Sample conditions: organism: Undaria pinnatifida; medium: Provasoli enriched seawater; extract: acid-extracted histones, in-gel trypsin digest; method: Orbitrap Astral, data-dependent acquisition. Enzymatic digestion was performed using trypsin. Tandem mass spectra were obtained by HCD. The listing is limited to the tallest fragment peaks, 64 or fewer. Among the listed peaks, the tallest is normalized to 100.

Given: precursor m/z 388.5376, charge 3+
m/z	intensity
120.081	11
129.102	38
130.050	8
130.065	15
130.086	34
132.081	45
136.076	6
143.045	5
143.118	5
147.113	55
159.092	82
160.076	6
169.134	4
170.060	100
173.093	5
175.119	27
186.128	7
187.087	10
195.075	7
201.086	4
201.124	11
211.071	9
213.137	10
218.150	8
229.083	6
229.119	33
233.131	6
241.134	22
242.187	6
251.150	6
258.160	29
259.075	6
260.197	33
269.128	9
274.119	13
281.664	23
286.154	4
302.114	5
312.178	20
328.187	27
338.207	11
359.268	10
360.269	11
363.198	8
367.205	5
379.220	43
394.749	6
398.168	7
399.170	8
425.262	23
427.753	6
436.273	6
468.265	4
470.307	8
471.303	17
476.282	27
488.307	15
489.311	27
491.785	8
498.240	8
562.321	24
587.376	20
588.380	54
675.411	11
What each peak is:
- y1, 175.119
- y2, 312.178
- y3, 425.262
- y3 2+, 213.137
- y4, 562.321
- y4 2+, 281.664
- y5, 675.411
- y5 2+, 338.207
- y6 2+, 394.749
- y7 2+, 468.265
- b2, 229.083
- b2-H2O, 211.071
- a2, 201.086
- precursor-CH4SO 3+, 367.205
Best match: (+27.99)-AEM(+15.99)ILHLHR [75%]